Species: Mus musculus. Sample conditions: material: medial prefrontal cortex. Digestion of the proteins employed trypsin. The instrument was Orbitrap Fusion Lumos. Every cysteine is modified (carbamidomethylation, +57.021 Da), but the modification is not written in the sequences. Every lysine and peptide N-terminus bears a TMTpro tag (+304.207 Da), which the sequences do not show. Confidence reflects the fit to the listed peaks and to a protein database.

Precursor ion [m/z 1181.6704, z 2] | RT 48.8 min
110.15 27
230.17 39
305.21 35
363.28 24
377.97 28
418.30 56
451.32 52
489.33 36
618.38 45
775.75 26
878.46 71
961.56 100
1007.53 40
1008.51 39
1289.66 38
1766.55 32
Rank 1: LAEMEEPALLPGENIK
Conf.: high, 90%
Elemental formula: C93[13C]14H178N20[15N]4O32S
Calculated monoisotopic mass: 2361.3111 Da
Precursor mass error: +6.4 ppm
Explained intensity: 57%
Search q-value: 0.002
Protein match: Phosphatidylinositol-3,5-bisphosphate 3-phosphatase MTMR2 (Mtmr2, Q9Z2D1)
Location: 70-85
Taxon: Mus musculus
Observed mass: 2361.326 Da
Residues the ladder does not order: M4-E5, E6-L10, P11-I15
Marked peaks:
961.56 → y6
878.46 → b5
418.30 → b1
451.32 → y1
618.38 → b3
489.33 → b2
305.21 → cleaved tag